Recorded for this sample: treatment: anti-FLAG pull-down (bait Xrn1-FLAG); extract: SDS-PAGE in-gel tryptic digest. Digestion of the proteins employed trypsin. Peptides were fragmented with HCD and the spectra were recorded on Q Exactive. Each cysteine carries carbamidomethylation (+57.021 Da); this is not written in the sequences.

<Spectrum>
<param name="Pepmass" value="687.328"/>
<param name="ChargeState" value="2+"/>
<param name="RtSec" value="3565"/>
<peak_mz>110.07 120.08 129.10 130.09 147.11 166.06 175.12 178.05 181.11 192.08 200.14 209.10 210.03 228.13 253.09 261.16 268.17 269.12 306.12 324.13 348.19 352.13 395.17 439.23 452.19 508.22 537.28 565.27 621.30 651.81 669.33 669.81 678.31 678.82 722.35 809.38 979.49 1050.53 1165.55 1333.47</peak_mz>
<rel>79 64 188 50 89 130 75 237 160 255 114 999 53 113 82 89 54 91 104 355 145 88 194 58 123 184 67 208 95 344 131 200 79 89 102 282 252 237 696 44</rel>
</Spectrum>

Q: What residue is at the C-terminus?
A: The residue is lysine (K).

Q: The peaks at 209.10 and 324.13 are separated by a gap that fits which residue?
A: The gap comes to 115.03. The residue that fits is aspartate (D), residue mass 115.03.

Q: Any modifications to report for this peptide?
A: No, none.

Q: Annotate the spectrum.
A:
y_1: 147.11
y_2: 261.16
y_3: 348.19
y_4: 508.22
y_5: 621.30
y_6: 722.35
y_7: 809.38
y_9: 979.49
y_10: 1050.53
y_11: 1165.55
y_12++: 651.81
b_2: 209.10
b_3: 324.13
b_4: 395.17
b_5: 452.19
b_6: 565.27
y_1-H2O: 129.10
y_1-NH3: 130.09
b_3-H2O: 306.12
a_2: 181.11
a_6: 537.28
parent-NH3++: 678.82
HD internal: 253.09
Imm-H: 110.07

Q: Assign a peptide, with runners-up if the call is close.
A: {"AHDAGISTLCSNK": 0.99}

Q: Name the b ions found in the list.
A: b2, b3, b4, b5 and b6.

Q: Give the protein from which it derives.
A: Periodic tryptophan protein 1 (PWP1, P21304), residues 420 to 432.